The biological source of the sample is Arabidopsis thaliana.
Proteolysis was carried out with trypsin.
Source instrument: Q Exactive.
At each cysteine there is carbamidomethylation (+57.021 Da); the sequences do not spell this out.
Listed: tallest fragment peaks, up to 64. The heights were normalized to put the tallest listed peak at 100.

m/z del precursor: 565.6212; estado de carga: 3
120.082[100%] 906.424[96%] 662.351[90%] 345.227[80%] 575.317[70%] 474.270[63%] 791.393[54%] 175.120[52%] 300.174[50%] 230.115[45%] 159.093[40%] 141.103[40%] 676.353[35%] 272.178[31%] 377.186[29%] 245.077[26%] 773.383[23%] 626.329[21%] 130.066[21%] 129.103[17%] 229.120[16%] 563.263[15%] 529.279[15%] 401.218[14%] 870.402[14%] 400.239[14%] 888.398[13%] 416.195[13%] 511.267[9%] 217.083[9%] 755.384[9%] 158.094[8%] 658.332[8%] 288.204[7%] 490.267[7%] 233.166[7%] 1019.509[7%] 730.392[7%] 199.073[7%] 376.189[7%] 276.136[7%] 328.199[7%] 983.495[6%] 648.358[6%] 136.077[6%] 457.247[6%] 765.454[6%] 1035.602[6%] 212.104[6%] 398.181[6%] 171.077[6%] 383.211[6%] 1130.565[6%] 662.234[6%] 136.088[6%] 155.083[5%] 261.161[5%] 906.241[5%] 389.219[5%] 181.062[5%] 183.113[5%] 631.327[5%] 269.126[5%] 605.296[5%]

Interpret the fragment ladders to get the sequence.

Precursor (3+) at m/z 565.6212: neutral mass 1693.842 Da.

y ions read from the C-terminal end; the starting point is water plus a proton (19.018):
y1 175.120: +156.102 = R
y2 288.204: +113.084 = L/I
y3 345.227: +57.023 = G
y4 474.270: +129.043 = E
y5 575.317: +101.047 = T
y6 662.351: +87.034 = S
y7 791.393: +129.042 = E
y8 906.424: +115.031 = D
y9 1019.509: +113.085 = L/I
The whole peptide (MH+) lies 675.34 above the last y ion, matching an unassigned stretch

b series | from N-terminus | start H+ (1.007):
b2 300.174: +299.167 = a gap (could be L/I + W, in either order)
b3 401.218: +101.044 = T
b4 529.279: +128.061 = Q
b5 676.353: +147.074 = F

Reading, N- to C-terminus: (299.167 Da)TQFLDESTEGLR (unresolved stretches are given as masses). Read L as L or I.

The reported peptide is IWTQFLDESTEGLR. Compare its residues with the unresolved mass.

299.167 = IW (calculated 299.163)
Total: 1693.831 Da calculated, 1693.842 Da from the precursor.

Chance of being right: 99%
Peak assignments:
120.082 immonium F
158.094 y1-NH3
159.093 immonium W
175.120 y1
199.073 int(ES-H2O)
212.104 int(TQ-H2O)
217.083 int(ES)
229.120 int(LD)
230.115 int(TQ)
233.166 int(FL-CO)
245.077 int(DE)
261.161 int(FL)
272.178 a2
276.136 int(QF)
288.204 y2
300.174 b2
328.199 y3-NH3
345.227 y3
376.189 int(FLD)
377.186 int(TQF)
383.211 b3-H2O
389.219 int(QFL)
401.218 b3
416.195 int(WTQ)
457.247 y4-NH3
474.270 y4
490.267 int(TQFL)
511.267 b4-H2O
529.279 b4
563.263 int(WTQF)
575.317 y5
648.358 a5
658.332 b5-H2O
662.351 y6
676.353 b5
773.383 y7-H2O
791.393 y7
888.398 y8-H2O
906.424 y8
1019.509 y9